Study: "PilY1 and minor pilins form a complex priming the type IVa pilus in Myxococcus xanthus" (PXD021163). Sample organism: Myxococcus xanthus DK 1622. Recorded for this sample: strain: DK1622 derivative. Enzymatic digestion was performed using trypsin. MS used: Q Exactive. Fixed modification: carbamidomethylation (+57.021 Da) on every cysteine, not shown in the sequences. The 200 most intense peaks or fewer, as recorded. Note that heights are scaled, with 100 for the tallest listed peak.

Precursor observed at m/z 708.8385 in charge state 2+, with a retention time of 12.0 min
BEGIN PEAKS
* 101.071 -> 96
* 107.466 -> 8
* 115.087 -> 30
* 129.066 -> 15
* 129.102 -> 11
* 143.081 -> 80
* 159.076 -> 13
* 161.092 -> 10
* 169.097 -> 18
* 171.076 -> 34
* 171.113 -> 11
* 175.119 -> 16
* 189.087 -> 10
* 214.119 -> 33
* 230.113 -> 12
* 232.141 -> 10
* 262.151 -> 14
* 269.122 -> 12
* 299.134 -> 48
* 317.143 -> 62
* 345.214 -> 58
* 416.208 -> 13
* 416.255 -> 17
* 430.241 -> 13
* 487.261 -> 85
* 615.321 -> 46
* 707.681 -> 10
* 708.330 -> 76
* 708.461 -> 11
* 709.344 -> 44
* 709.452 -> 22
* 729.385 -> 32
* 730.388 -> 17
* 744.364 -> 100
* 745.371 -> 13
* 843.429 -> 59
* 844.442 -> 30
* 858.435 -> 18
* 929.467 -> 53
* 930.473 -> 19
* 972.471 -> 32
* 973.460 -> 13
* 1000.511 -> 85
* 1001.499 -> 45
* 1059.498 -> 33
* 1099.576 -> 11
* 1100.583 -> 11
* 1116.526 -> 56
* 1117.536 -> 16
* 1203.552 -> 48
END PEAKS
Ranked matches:
* AAASGSEVEQGPASR (0.99)
Modified residues: none
Elemental formula: C56H93N19O24
Theoretical neutral mass: 1415.6641 Da
Mass error: -1.2 ppm
Cleavages seen: 12 of 14
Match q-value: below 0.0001
Protein: Tetratricopeptide repeat protein (MXAN_1423, Q1DCE3)
Protein's organism: Myxococcus xanthus
Neutral mass: 1415.662 Da
Order not fixed by the main ion series: P12-A13
Fragment matches: 744.36 y7, 101.07 imm. Q, 487.26 y5, 143.08 b2, 843.43 y8, 1116.53 y11, 1203.55 y12, 615.32 y6, 1059.50 y10, 214.12 b3, 972.47 y9, 115.09 a2, 169.10 int PA, 1117.54 y11 M+1, 175.12 y1, 262.15 y2, 159.08 int AS, 745.37 y7 M+1, 430.24 y4, 230.11 int AAS